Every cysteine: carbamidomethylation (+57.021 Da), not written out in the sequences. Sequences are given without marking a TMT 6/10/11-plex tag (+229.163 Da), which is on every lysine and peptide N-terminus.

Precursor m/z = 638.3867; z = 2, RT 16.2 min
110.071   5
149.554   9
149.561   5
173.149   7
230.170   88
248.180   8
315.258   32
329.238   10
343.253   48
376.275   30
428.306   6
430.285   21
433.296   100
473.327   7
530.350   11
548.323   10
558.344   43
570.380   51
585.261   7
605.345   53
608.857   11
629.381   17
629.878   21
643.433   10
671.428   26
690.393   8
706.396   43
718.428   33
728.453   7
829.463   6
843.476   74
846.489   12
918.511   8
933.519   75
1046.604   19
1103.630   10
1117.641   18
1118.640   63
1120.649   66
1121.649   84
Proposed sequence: ISQIGDGK
Posterior probability: 0.99
Mods: only the fixed ones
Theoretical neutral mass: 1274.7600 Da
Mass error: -0.9 ppm
Backbone bonds with an ion: 7 of 7
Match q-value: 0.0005
From protein: 60S ribosomal protein L22-like protein (CTHT_0052850, G0SDS8)
Protein positions: 62-69
Taxon: Chaetomium thermophilum
Precursor neutral mass: 1274.759 Da
Stretches of unproven order: none
Peak identities: tag ion (230.170); a1 (315.258); b1 (343.253); y1 (376.275); b2 (430.285); y2 (433.296); a3 (530.350); y3 (548.323); b3 (558.344); y4 (605.345); precursor-H2O²⁺ (629.381); precursor-NH3²⁺ (629.878); a4 (643.433); b4 (671.428); y5 (718.428); b5 (728.453); y6-NH3 (829.463); b6 (843.476); y6 (846.489); y7 (933.519)

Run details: The origin of the sample is Thermochaetoides thermophila. Conditions of this sample: strain: CGMCC 3.17990; material: mycelium; medium: CCM medium; time: 3 days growth; temperature: 30, 50 and 55 °C mixed in one TMT set; fraction: 5. Cleaved with trypsin. MS instrument: Q Exactive Plus | fragmentation: HCD.